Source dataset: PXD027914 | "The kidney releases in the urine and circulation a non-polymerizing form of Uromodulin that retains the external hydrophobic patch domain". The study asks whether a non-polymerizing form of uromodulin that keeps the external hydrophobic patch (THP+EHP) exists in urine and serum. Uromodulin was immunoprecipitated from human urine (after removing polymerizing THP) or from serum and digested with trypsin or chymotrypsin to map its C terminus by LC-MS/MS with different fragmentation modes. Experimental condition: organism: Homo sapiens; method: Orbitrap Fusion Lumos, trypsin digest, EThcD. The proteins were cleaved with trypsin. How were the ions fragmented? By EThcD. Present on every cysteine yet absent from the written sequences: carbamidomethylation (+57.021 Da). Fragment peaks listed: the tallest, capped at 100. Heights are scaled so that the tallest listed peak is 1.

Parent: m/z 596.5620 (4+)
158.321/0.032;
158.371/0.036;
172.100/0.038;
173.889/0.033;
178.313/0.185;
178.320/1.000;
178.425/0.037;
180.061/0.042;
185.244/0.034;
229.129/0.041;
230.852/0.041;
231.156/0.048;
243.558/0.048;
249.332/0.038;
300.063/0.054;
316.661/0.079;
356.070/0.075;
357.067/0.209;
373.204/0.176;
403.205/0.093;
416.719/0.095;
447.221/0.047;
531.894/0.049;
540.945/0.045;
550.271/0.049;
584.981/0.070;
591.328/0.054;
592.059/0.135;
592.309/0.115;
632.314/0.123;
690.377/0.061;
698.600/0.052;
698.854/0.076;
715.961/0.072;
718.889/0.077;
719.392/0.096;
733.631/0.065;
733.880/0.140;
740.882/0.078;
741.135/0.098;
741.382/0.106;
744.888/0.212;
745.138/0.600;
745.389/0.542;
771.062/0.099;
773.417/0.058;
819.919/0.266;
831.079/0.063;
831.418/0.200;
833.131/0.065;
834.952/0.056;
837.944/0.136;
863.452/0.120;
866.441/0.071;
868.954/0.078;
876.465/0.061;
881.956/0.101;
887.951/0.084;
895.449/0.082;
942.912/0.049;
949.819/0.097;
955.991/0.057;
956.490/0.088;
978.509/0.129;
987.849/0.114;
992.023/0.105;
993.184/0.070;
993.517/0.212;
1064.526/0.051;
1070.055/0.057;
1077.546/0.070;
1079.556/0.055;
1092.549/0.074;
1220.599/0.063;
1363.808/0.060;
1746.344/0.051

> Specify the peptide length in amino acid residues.
The peptide is 23 residues long.

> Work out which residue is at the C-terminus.
Lysine, K.

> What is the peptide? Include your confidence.
GRDGFVLSDGAGALVLEELEHAK (99%)

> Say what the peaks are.
231.156 c2; 316.661 b6^2+; 373.204 b7^2+; 403.205 c4; 416.719 b8^2+; 550.271 c5; 592.059 parent-18^4+; 592.309 parent-17^4+; 632.314 b6; 690.377 y13^2+; 718.889 y14^2+; 719.392 y14^2+ iso1; 773.417 c16^2+; 819.919 y16^2+; 837.944 c17^2+; 876.465 y17^2+; 1077.546 z21^2+; 1092.549 c11; 1220.599 c13

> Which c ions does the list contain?
c2, c4, c5, c11, c13, c16 and c17.